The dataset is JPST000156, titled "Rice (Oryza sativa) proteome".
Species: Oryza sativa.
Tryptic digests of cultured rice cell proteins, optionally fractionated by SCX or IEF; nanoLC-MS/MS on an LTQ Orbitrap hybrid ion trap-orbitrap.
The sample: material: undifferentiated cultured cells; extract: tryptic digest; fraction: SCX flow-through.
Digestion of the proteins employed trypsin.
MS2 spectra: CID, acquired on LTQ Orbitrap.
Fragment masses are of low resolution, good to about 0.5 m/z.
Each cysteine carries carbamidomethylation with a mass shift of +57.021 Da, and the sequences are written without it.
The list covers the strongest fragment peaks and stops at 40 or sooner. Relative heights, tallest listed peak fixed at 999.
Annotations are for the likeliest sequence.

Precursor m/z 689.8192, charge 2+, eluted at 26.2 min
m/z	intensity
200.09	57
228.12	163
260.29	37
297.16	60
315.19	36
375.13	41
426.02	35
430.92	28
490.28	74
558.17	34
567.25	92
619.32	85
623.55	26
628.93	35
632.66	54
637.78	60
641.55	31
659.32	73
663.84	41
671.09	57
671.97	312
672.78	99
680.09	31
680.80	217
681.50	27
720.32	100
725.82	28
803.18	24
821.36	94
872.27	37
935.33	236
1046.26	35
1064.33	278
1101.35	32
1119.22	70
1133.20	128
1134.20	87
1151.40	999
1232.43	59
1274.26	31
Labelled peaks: 260.29 = y2+; 375.13 = y3+; 490.28 = y4+; 619.32 = y5+; 720.32 = y6+; 821.36 = y7+; 935.33 = y8+; 1064.33 = y9+; 1151.40 = y10+; 632.66 = y11++; 228.12 = b2+; 315.19 = b3+; 558.17 = b5+; 659.32 = b6+; 1232.43 = b11+; 567.25 = y10-H2O++; 297.16 = b3-H2O+; 426.02 = b4-H2O+; 872.27 = b8-NH3+; 1101.35 = b10-H2O+; 200.09 = a2+; 680.80 = prec-H2O++
Call: NLSENTTEDDLK [0.99]
Chemical formula: C55H91N15O26
Calculated mass: 1377.6260 Da
Precursor error: -1.5 ppm
Explained intensity: 72%
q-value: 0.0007
Protein: Polyadenylate-binding protein (Os09g0115400, Q6YYV1)
Protein positions: 225-236
Taxon: Oryza sativa